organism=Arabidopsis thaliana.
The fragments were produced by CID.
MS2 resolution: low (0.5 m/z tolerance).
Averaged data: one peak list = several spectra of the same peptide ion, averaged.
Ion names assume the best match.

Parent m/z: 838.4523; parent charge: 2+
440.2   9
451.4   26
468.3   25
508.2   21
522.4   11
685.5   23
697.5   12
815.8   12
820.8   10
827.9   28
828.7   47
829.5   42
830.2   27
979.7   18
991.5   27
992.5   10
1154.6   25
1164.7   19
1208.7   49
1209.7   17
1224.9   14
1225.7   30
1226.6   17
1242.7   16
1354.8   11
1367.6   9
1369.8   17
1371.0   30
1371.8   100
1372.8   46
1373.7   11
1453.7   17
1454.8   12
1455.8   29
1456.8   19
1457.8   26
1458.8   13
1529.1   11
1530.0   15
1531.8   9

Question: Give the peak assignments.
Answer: 440.2 a1, 451.4 y1, 468.3 b1, 522.4 y2, 685.5 y3, 697.5 b3, 979.7 y5, 991.5 b5, 992.5 b5 isotope, 1154.6 b6, 1208.7 y7, 1209.7 y7 isotope, 1225.7 b7, 1226.6 b7 isotope

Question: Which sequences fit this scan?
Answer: (itraq8)-YTQMYYAK(itraq8) (high, 99%)